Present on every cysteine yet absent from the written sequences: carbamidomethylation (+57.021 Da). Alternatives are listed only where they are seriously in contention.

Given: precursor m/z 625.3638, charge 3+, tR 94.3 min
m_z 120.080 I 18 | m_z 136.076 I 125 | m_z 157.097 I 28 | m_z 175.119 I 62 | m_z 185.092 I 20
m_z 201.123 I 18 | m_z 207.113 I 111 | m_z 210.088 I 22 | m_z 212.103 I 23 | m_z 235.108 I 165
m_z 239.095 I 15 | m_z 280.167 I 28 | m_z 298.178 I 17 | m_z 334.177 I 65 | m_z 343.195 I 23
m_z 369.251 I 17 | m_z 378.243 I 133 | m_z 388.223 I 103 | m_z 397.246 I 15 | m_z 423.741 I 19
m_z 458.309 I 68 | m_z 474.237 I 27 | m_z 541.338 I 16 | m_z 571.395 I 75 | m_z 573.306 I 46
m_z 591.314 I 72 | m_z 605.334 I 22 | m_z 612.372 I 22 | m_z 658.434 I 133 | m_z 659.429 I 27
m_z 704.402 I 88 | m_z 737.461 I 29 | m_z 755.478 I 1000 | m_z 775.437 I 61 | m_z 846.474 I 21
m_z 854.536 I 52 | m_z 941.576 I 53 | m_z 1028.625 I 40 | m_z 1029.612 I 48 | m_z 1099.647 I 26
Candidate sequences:
1) YAVVSAIAASSVPSLVLAR: 99%
Chemical formula: C85H144N22O25 | Theoretical neutral mass: 1873.0673 Da | Share of listed intensity explained: 80% | Cleavages seen: 11 of 18 | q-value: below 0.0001 | Protein match: Large ribosomal subunit protein uL4 C-terminal domain-containing protein (A0A3Q7IMU3) | Measured neutral mass: 1873.070 Da | Stretches of unproven order: Y1-A2, V4-A6, S11-V12, P13-S14, V16-A18
Ion assignments:
- 175.119: y1
- 458.309: y4
- 571.395: y5
- 755.478: y7
- 378.243: y7 2+
- 941.576: y9
- 1099.647: y11
- 235.108: b2
- 334.177: b3
- 591.314: b6
- 704.402: b7
- 775.437: b8
- 846.474: b9
- 737.461: y7-H2O
- 573.306: b6-H2O
- 207.113: a2
- 157.097: internal-PS-CO
- 185.092: internal-PS
- 201.123: internal-SL
- 280.167: internal-PSL-H2O
- 298.178: internal-PSL
- 343.195: internal-SAIA
- 397.246: internal-VPSL
- 136.076: imm Y

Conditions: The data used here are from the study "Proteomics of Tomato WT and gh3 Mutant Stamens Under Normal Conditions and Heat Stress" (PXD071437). Species sampled: Solanum lycopersicum. Experimental condition: strain: Micro-Tom; material: stamens from 10 mm floral buds. The protease used was trypsin. Instrument for these spectra: Q Exactive.